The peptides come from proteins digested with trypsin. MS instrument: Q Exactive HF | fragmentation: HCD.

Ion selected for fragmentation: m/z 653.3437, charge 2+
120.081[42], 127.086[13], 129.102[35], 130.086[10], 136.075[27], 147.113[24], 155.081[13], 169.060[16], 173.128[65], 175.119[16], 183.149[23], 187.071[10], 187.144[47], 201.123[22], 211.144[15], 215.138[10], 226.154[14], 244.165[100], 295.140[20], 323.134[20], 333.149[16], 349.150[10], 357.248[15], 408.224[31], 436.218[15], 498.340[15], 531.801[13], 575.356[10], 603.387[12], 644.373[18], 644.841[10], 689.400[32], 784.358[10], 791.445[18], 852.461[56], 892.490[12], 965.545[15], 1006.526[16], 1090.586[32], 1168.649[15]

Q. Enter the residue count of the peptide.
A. 12 residues in total.

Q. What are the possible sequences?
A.
- EGGPLYNAFLPK, 99%

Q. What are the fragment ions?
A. 147.113: y1; 244.165: y2; 357.248: y3; 575.356: y5; 689.400: y6; 852.461: y7; 965.545: y8; 531.801: y9 2+; 187.071: b2; 129.102: y1-H2O; 130.086: y1-NH3; 226.154: y2-H2O; 169.060: b2-H2O; 323.134: b4-H2O; 436.218: b5-H2O; 784.358: b8-H2O; 127.086: GP-CO internal; 155.081: GP internal; 183.149: PL-CO internal; 211.144: PL internal; 349.150: YNA internal; 120.081: imm(F); 136.075: imm(Y)

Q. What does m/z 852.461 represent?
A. Identity of m/z 852.461: y7 - the last 7 residues (YNAFLPK), charge 1+.

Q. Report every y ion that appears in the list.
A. y1, y2, y3, y5, y6, y7, y8 and y9.